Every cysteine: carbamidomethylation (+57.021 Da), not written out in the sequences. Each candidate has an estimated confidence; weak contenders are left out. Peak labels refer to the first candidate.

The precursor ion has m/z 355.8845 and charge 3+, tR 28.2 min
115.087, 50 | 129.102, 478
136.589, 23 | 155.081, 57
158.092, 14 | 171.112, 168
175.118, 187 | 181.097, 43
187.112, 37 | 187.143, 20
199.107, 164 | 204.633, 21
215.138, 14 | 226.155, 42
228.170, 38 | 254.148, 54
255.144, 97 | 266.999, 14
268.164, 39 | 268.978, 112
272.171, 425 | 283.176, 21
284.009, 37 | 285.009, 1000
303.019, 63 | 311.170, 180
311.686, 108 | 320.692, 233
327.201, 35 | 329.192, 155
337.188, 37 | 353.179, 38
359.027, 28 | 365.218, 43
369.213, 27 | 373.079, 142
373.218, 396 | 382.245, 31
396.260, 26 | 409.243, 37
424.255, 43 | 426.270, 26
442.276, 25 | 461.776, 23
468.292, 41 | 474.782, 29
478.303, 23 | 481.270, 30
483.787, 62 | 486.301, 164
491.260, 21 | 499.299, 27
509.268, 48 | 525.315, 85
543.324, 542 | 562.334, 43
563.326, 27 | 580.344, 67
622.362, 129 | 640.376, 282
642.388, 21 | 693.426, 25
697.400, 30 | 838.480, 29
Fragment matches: 175.118: y1 +R, 272.171: y2 +P, 136.589: y2++, 373.218: y3 +T, 187.112: y3++, 486.301: y4 +L, 543.324: y5 +G, 640.376: y6 +P, 320.692: y6++, 838.480: y8 +PT, 483.787: y9++ +K, 228.170: b2 +VK, 426.270: b4 +PT, 580.344: b6 +PG, 693.426: b7 +L, 158.092: y1-NH3, 255.144: y2-NH3, 468.292: y4-H2O, 525.315: y5-H2O, 622.362: y6-H2O, 311.686: y6-H2O++, 474.782: y9-H2O++, 409.243: b4-NH3, 204.633: b4-H2O++, 562.334: b6-H2O, 155.081: int. PG, 171.112: int. GL, 181.097: int. PT-H2O, 187.143: int. LT-CO, 199.107: int. PT, 215.138: int. LT, 226.155: int. KP, 268.164: int. PGL, 327.201: int. KPT, 353.179: int. PTPG, 369.213: int. TPGL, 424.255: int. KPTP
Best hit: VKPTPGLTPR
Estimated confidence: 99%
Mods: none | Calculated mass: 1064.6342 Da | Precursor error: -2.4 ppm | Bond coverage: 8 of 9 | Source protein: Borealin (CDCA8, Q53HL2) | Location: 182-191 | Precursor neutral mass: 1064.632 Da | Order taken from the database: P3-T4

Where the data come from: The analysed material came from Homo sapiens. Ion dissociation was performed by HCD.